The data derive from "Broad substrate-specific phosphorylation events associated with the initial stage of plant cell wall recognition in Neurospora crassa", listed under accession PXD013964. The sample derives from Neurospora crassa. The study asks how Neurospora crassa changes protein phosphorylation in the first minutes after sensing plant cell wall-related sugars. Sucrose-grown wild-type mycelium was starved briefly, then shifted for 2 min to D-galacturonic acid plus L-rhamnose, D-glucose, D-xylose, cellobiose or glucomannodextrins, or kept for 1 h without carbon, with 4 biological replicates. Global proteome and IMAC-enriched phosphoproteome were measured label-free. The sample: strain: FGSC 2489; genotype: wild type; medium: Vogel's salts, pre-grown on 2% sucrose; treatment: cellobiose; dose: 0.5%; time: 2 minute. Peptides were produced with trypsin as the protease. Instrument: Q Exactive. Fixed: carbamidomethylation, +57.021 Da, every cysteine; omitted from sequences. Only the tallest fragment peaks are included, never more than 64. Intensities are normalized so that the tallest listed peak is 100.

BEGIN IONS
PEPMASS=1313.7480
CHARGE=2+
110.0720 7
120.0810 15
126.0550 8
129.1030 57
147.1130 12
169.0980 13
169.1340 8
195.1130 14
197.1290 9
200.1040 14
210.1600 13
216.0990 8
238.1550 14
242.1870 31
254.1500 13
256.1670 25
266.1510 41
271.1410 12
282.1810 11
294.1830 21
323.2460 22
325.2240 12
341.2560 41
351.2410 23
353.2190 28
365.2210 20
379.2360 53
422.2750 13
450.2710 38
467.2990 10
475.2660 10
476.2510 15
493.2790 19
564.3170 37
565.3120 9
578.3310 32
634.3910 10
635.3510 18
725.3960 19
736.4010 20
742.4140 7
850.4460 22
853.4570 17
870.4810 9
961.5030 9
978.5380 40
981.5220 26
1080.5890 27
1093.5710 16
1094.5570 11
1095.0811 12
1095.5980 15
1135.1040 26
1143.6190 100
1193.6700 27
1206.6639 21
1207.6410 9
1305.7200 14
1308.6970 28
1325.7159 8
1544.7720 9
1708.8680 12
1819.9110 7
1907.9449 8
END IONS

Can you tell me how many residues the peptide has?
Residue count: 24.

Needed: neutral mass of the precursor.
The neutral mass is 2625.481 Da, from (m/z − 1.00728) × 2.

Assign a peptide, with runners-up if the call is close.
LKVPPALAQFQQVLDKNTAAQAFK [fairly confident]

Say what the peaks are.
{"imm(F)": 120.08, "y1-H2O": 129.10, "y1": 147.11, "int. PA": 169.10, "int. VP-CO": 169.13, "int. PP": 195.11, "int. VP": 197.13, "int. AQ": 200.10, "int. NT": 216.10, "b2": 242.19, "int. ALA": 256.17, "int. PPA": 266.15, "int. AAQ": 271.14, "int. PAL": 282.18, "y2": 294.18, "b3-H2O": 323.25, "int. KVP": 325.22, "b3": 341.26, "int. PALA": 353.22, "y3": 365.22, "int. PPAL": 379.24, "int. KVPP": 422.28, "int. PPALA": 450.27, "y4-H2O": 475.27, "y4-NH3": 476.25, "y4": 493.28, "y5": 564.32, "int. PPALAQ": 578.33, "y6": 635.35, "y7": 736.40, "y8": 850.45, "y9-NH3": 961.50, "y9": 978.54, "y10": 1093.57, "y20²⁺": 1095.08, "y21-NH3²⁺": 1135.10, "y21²⁺": 1143.62, "y11": 1206.66, "y12": 1305.72}

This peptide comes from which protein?
60S ribosomal protein L8 (NCU04779, Q7S630), residues 21 to 44.